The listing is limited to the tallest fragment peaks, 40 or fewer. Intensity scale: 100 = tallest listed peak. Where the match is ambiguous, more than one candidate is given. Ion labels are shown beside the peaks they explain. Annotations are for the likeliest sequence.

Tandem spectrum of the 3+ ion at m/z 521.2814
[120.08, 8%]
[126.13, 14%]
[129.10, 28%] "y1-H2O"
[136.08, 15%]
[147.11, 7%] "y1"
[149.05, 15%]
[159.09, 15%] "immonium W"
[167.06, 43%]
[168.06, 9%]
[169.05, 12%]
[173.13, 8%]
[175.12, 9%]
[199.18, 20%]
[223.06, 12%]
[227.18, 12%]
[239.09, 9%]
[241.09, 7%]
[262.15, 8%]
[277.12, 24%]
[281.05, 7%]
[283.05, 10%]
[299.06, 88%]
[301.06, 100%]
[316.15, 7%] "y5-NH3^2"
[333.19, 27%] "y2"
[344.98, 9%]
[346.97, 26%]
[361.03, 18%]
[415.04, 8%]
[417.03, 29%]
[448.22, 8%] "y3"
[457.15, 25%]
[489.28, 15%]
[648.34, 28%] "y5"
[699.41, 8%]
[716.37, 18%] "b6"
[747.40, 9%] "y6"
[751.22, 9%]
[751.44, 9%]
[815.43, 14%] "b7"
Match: KPM[Oxidation]TIEVVSLDWK (confidence 99%)
Modifications: oxidation on M3
Formula: C71H116N16O21S
Error: +0.1 ppm
Explained intensity: 22%
Bond coverage: 6 of 12
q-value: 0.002
Observed mass: 1560.822 Da
Stretches of unproven order: K1-E6, S9-L10

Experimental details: The proteins underwent trypsin digestion. Acquired on Q Exactive with HCD.